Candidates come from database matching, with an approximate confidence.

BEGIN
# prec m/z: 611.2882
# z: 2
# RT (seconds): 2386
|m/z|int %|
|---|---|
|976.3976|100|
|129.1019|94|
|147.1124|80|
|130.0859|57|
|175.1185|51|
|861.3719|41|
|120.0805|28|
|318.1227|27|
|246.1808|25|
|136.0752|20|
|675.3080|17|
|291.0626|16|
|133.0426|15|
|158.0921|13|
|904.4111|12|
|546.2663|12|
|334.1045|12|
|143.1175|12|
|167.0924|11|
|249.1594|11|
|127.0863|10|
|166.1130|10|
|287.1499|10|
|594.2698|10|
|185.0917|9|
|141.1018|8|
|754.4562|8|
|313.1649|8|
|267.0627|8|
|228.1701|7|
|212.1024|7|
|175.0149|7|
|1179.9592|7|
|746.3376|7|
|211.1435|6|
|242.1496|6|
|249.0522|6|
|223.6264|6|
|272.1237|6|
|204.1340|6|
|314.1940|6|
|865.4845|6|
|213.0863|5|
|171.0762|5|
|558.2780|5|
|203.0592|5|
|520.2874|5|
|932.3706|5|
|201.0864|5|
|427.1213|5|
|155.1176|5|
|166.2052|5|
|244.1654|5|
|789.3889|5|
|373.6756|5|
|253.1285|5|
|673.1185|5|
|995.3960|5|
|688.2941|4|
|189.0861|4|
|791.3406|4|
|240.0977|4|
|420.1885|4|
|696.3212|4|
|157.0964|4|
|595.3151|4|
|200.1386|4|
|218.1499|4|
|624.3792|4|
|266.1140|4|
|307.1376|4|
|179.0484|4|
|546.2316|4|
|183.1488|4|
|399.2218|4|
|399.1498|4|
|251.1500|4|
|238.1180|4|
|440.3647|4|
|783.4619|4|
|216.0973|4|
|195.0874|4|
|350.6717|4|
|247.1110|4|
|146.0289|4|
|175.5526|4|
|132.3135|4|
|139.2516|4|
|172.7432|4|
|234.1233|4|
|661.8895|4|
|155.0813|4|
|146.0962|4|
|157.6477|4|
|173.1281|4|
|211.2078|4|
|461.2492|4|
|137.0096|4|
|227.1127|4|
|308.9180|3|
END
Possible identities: {"(+26.02)-FRTDEADDVK": "moderate, 75%"}
Marked peaks: 120.0805 (imm. F); 129.1019 (y1-18); 130.0859 (y1-17); 146.0962 (a1); 147.1124 (y1); 228.1701 (y2-18); 246.1808 (y2); 313.1649 (b2-17); 373.6756 (b6(2+)); 546.2663 (b4); 675.3080 (b5); 746.3376 (b6); 791.3406 (y7); 861.3719 (b7); 976.3976 (b8)

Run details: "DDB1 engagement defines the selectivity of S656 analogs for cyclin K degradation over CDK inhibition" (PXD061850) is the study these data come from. Sample origin: Homo sapiens. The protease used was trypsin. Instrument used: Q Exactive HF. Fragmentation used: HCD.